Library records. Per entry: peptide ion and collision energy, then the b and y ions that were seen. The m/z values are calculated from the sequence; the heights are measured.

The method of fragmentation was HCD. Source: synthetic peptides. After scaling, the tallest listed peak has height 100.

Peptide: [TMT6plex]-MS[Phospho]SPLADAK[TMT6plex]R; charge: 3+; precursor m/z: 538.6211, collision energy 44
175.119 65 y1
266.692 2 y2(2+)
302.211 100 y3(2+)
359.724 7 y4(2+)
361.211 23 b1
395.243 4 y5(2+)
500.311 20 y7(2+)
532.377 1 y2
543.827 11 y8(2+)
603.414 12 y3
615.241 4 b3
718.441 4 y4
789.478 6 y5
902.562 2 y6
999.615 8 y7

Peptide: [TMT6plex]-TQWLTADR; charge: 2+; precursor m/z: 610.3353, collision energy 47
175.119 100 y1
290.146 5 y2
331.218 27 b1
361.183 8 y3
459.276 63 b2
462.231 9 y4
575.315 7 y5
645.356 28 b3
758.440 7 b4
761.394 5 y6
859.488 2 b5
889.453 2 y7
1045.552 1 b7

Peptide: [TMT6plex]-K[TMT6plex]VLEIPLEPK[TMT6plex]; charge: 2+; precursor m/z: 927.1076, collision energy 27
376.276 4 y1
473.328 100 y2
569.884 2 b6(2+)
584.363 3 y8(2+)
587.428 12 b1
602.371 9 y3
686.497 8 b2
690.947 7 b8(2+)
739.473 2 b9(2+)
799.581 6 b3
812.508 44 y5
925.592 10 y6
928.623 19 b4
1041.707 42 b5
1054.635 4 y7
1167.719 7 y8
1251.844 5 b7
1266.787 6 y9
1380.887 43 b8

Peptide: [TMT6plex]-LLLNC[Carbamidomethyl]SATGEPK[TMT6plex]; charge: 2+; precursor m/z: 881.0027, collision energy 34
343.254 49 b1
376.276 10 y1
456.338 44 b2
473.328 100 y2
569.422 22 b3
602.371 3 y3
659.393 12 y4
683.465 12 b4
760.440 9 y5
831.477 5 y6
843.496 5 b5
918.509 5 y7
930.528 5 b6
1001.565 5 b7
1078.540 4 y8
1102.613 3 b8
1159.634 2 b9
1192.583 4 y9
1288.677 7 b10
1305.667 3 y10
1418.751 2 y11

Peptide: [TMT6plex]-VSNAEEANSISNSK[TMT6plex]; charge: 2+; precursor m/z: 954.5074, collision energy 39
329.239 96 b1
376.276 58 y1
416.271 41 b2
463.308 59 y2
530.314 60 b3
577.351 40 y3
601.351 39 b4
664.383 100 y4
730.393 66 b5
777.467 24 y5
859.436 62 b6
864.499 34 y6
930.473 34 b7
978.542 24 y7
1044.516 32 b8
1049.579 25 y8
1131.548 28 b9
1178.621 13 y9
1244.632 13 b10
1307.664 8 y10
1331.664 4 b11
1378.701 4 y11
1579.776 6 y13

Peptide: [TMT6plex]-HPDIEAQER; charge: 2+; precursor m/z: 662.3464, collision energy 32
175.119 15 y1
304.162 2 y2
367.229 79 b1
411.221 4 b5(2+)
432.220 1 y3
446.740 3 b6(2+)
503.257 14 y4
510.769 3 b7(2+)
575.291 2 b8(2+)
579.309 23 b3
632.300 2 y5
692.393 3 b4
745.384 30 y6
821.435 12 b5
860.411 2 y7
892.473 3 b6
957.464 100 y8
1020.531 4 b7
1149.574 8 b8

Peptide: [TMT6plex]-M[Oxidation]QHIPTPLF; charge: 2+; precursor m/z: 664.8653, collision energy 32
166.086 3 y1
279.170 11 y2
376.223 86 y3
378.207 44 b4(2+)
426.734 5 b5(2+)
477.271 29 y4
505.264 7 b2
525.784 2 b7(2+)
574.324 22 y5
582.326 11 b8(2+)
642.323 84 b3
687.408 3 y6
755.407 100 b4
852.460 2 b5
953.508 22 b6

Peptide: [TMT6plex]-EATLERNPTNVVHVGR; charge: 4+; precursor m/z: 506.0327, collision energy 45
175.119 100 y1
232.140 34 y2
234.638 28 y4(2+)
331.209 52 y3
359.213 24 b1
430.250 25 b2
465.266 30 b6(2+)
468.268 71 y4
522.288 41 b7(2+)
531.298 32 b3
567.336 21 y5
621.338 17 b9(2+)
644.382 17 b4
678.359 49 b10(2+)
773.424 16 b5
780.448 7 y7

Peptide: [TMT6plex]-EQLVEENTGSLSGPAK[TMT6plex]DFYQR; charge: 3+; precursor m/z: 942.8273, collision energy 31
175.119 40 y1
359.213 40 b1
487.271 20 b2
600.355 40 b3
613.309 100 y4
627.346 20 y8(2+)
655.856 20 y9(2+)
699.424 60 b4
828.466 60 b5
935.486 20 y15(2+)
957.509 40 b6
1000.008 40 y16(2+)
1064.529 20 y17(2+)
1071.552 20 b7
1107.586 80 b17(2+)
1114.063 20 y18(2+)
1326.682 40 b20(2+)
1397.737 20 y10

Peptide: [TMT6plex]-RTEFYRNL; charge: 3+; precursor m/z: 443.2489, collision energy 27
132.102 19 y1
193.639 20 b1(2+)
244.163 17 b2(2+)
308.684 100 b3(2+)
382.219 19 b4(2+)
402.246 26 y3
463.750 42 b5(2+)
541.801 13 b6(2+)
565.309 70 y4
712.378 65 y5
841.420 14 y6
942.468 7 y7

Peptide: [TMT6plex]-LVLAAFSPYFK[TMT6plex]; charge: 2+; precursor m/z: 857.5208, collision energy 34
343.254 83 b1
376.276 42 y1
442.323 98 b2
523.344 31 y2
555.407 76 b3
626.444 75 b4
686.407 7 y3
697.481 69 b5
783.460 100 y4
844.549 45 b6
870.492 63 y5
931.581 47 b7
1017.561 42 y6
1088.598 42 y7
1159.635 41 y8
1191.698 4 b9
1272.719 40 y9
1338.766 4 b10
1371.787 26 y10